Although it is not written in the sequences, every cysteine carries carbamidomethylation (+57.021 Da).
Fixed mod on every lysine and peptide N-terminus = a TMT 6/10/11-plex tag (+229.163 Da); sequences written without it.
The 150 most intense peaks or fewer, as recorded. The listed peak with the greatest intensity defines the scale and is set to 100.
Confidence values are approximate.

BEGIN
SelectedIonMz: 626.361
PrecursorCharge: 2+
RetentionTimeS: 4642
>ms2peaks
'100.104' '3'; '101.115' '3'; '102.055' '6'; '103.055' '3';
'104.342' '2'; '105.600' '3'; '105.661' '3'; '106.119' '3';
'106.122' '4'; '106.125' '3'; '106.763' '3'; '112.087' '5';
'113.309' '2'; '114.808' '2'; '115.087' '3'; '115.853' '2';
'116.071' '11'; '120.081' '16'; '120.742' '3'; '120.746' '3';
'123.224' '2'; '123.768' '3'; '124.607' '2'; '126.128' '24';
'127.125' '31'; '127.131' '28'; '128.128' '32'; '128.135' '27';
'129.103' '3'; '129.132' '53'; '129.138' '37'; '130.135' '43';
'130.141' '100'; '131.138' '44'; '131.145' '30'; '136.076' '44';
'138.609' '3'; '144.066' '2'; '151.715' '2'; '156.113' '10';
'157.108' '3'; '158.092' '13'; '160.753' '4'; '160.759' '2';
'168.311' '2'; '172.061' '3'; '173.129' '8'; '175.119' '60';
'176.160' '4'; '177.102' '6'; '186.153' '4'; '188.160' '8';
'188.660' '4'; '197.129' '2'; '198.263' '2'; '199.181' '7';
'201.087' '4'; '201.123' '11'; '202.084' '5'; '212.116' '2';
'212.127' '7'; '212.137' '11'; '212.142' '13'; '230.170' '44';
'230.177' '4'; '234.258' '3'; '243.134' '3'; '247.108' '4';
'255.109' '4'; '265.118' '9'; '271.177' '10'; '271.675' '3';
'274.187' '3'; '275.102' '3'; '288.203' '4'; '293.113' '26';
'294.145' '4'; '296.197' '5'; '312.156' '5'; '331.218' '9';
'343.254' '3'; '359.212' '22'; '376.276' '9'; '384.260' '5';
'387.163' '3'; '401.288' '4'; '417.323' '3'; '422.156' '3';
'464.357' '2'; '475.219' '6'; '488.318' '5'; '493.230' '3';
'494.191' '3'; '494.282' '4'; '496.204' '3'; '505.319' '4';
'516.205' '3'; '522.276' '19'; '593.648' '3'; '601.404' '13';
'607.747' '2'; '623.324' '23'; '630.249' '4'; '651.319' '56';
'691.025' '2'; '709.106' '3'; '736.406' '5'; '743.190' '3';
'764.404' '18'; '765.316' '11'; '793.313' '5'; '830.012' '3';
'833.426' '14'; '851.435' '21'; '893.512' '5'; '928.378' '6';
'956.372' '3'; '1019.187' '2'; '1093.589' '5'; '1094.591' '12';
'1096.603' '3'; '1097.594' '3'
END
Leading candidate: EYEISLIR
Certainty: 0.99
Other contenders: n/a
Modified residues: only the fixed ones | Intensity explained: 73% | Species: Drosophila melanogaster | Observed mass: 1250.707 Da | Order not fixed by the main ion series: none
Matched peaks:
130.14	tag reporter
175.12	y1
651.32	b3
129.13	tag reporter
131.14	tag reporter
230.17	intact tag
136.08	immonium Y
130.14	tag reporter
129.14	tag reporter
128.13	tag reporter
127.13	tag reporter
131.15	tag reporter
127.13	tag reporter
128.14	tag reporter
293.11	internal YE
126.13	tag reporter
623.32	a3
359.21	b1
851.44	b5
522.28	b2
764.40	b4
833.43	b5-H2O
601.40	y5
158.09	y1-NH3
201.12	internal IS
271.18	y2-NH3
331.22	a1
265.12	internal YE-CO
173.13	internal IS-CO
102.06	immonium E
488.32	y4
893.51	y7
384.26	y3-NH3
736.41	a4
112.09	immonium R-NH3
288.20	y2
494.28	a2
401.29	y3
275.10	internal YE-H2O
243.13	internal EI
493.23	internal YEIS
157.11	y1-H2O

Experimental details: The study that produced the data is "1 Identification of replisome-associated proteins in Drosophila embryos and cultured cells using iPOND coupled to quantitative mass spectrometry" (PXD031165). The sample analysed here came from Drosophila melanogaster. Sample conditions: material: whole embryos; time: 3-5 h after egg laying (post-MZT); extract: iPOND streptavidin pull-down of EdU-labelled nascent chromatin; multiplexed conditions: EdU pulse and thymidine chase replicates. Digestion enzyme: trypsin. Ions fragmented via HCD.